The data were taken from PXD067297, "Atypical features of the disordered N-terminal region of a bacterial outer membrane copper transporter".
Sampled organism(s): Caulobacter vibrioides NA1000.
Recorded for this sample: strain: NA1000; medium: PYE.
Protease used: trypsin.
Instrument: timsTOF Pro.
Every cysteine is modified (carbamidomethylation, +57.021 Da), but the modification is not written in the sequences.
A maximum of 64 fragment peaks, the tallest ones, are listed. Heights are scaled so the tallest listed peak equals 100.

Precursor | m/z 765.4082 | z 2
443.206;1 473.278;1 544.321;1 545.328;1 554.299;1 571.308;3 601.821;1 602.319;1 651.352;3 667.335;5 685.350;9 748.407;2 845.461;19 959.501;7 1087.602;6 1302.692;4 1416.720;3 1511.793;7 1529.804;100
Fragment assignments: 473.278 (y4+) | 544.321 (y5+ +A) | 748.407 (y7+ +GF) | 845.461 (y8+ +P) | 959.501 (y9+ +N) | 1087.602 (y10+ +K) | 601.821 (y11++ +D) | 651.352 (y12++ +V) | 1416.720 (y13+ +D) | 443.206 (b4+) | 571.308 (b5+ +K) | 685.350 (b6+ +N) | 667.335 (b6-H2O+) | 1529.804 (prec+) | 602.319 (y11++ isotope)
Match: IDVDKNPGFAGQLR 0.99
Modified residues: none
Molecular formula: C67H108N20O21
Error: +1.3 ppm
Matched intensity: 93%
Bonds covered: 9 of 13
Species: Caulobacter vibrioides
Observed mass: 1528.802 Da